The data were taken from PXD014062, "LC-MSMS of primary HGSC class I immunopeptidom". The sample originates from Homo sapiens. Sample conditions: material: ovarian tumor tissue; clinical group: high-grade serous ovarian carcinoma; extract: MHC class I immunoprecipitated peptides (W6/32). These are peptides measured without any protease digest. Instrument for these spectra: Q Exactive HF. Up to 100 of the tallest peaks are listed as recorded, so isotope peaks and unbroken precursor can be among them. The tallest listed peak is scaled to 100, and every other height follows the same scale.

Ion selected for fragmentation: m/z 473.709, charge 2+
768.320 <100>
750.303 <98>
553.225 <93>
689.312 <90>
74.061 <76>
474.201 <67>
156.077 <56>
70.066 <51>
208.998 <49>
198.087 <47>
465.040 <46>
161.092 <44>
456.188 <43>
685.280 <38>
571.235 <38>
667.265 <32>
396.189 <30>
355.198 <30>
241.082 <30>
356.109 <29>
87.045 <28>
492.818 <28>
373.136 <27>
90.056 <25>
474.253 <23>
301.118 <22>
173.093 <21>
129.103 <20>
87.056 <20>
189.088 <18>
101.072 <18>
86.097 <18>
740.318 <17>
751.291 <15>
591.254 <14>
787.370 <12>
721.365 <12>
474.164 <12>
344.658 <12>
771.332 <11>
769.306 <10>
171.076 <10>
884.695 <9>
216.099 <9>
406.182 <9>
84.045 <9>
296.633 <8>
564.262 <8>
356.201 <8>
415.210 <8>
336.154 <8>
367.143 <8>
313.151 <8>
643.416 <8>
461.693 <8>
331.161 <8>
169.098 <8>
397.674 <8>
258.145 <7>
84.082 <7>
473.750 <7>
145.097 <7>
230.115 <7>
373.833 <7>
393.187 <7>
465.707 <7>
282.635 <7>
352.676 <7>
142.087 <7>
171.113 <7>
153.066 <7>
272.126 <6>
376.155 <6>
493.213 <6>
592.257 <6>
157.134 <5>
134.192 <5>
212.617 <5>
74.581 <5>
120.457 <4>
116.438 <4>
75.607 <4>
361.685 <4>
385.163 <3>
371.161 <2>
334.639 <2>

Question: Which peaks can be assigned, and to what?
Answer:
y1 +A: 90.056
y2 +A: 161.092
y7: 689.312
b3 +QED: 373.136
b5 +PT: 571.235
b6 +N: 685.280
b2-17: 241.082
b3-17: 356.109
b5-18: 553.225
b6-18: 667.265
b7-18: 768.320
b7-17: 769.306
a1: 101.072
a2: 230.115
internal-PTN: 313.151
Imm-P: 70.066
Imm-T: 74.061
Imm-E-18: 84.045
Imm-N: 87.056

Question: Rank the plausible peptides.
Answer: QEDPTNTAA
Estimated confidence: 99%
Not ruled out: none